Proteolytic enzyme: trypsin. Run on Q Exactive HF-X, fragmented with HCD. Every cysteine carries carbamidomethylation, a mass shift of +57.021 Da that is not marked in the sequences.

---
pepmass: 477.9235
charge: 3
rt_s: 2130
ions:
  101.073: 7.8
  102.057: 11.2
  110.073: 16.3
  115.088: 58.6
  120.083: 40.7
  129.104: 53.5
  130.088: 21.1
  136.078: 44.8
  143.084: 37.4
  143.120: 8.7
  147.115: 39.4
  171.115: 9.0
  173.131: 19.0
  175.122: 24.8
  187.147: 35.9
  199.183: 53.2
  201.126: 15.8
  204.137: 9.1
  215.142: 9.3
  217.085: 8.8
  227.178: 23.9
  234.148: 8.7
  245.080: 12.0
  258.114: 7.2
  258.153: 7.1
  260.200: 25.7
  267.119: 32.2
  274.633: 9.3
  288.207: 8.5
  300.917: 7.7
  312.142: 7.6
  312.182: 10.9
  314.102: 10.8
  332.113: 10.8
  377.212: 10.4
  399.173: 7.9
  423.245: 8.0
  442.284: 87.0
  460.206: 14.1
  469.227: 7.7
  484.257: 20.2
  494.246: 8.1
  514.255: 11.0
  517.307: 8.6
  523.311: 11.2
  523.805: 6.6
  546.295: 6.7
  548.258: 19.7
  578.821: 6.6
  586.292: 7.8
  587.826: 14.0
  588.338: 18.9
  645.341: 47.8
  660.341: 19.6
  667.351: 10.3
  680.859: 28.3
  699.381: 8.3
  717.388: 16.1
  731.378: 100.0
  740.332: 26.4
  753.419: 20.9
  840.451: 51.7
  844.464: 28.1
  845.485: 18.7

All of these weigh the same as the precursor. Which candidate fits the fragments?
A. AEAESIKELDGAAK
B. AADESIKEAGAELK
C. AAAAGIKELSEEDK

Result: B, AADESIKEAGAELK.

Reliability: 0.99
Identified fragments:
m/z 102.057: imm. E
m/z 115.088: a2
m/z 129.104: y1-H2O
m/z 130.088: y1-NH3
m/z 143.084: b2
m/z 147.115: y1
m/z 258.114: b3
m/z 260.200: y2
m/z 314.102: internal DES-H2O
m/z 332.113: internal DES
m/z 423.245: y8²⁺
m/z 517.307: y5
m/z 578.821: y11-H2O²⁺
m/z 587.826: y11²⁺
m/z 588.338: y6
m/z 645.341: y12²⁺
m/z 680.859: y13²⁺
m/z 699.381: y7-H2O
m/z 717.388: y7
m/z 845.485: y8